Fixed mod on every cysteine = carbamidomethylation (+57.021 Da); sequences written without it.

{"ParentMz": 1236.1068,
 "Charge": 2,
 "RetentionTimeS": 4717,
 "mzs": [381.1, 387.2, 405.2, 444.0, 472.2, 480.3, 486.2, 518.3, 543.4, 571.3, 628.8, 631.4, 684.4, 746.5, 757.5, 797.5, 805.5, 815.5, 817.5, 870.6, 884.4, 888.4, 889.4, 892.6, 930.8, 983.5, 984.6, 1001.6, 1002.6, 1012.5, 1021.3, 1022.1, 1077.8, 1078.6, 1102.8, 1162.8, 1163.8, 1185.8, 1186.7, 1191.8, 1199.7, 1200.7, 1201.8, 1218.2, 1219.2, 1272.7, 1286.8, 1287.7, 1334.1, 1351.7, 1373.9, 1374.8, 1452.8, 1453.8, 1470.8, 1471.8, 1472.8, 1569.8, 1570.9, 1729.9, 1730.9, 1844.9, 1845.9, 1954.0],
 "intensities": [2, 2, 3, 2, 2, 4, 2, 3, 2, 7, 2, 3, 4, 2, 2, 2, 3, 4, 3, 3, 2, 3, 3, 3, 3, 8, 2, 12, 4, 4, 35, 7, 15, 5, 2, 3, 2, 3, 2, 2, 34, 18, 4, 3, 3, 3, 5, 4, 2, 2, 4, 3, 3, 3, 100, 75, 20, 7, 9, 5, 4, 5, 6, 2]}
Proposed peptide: SVMLPVDCVPSSPGDLADLLEEK, 0.99
Mods: only the fixed ones
Formula: C106H175N25O38S2
Calculated mass: 2470.1971 Da
Error: +0.8 ppm
Intensity explained: 75%
Bonds covered: 15 of 22
From protein: SET domain-containing protein (Tb03.27F10.660, Q57WW4)
Protein positions: 214-236
Taxon: Trypanosoma brucei
Stretches of unproven order: S1-M3, P5-V6, G14-L16, E21-K23
Fragment annotation: 387.2: y3-H2O | 405.2: y3 | 518.3: y4 | 631.4: y5 | 746.5: y6 | 817.5: y7 | 884.4: b8-H2O | 983.5: b9-H2O | 1001.6: b9 | 1002.6: b9 M+1 | 1021.3: y19++ | 1077.8: y20++ | 1102.8: y10 | 1185.8: b11 | 1186.7: b11 M+1 | 1199.7: y11 | 1200.7: y11 M+1 | 1272.7: b12 | 1286.8: y12 | 1287.7: y12 M+1 | 1351.7: b13-H2O | 1373.9: y13 | 1374.8: y13 M+1 | 1452.8: y14-H2O | 1470.8: y14 | 1471.8: y14 M+1 | 1569.8: y15 | 1729.9: y16 | 1730.9: y16 M+1 | 1844.9: y17 | 1845.9: y17 M+1 | 1954.0: b19

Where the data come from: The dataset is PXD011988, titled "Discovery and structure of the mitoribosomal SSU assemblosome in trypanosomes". Species of origin: Trypanosoma brucei brucei TREU927. The sample: strain: TREU927; material: affinity-purified mitoribosomal small subunit assembly intermediate. enzyme=trypsin. Acquired on LTQ Orbitrap Elite. Fragment masses are of low resolution, good to about 0.5 m/z.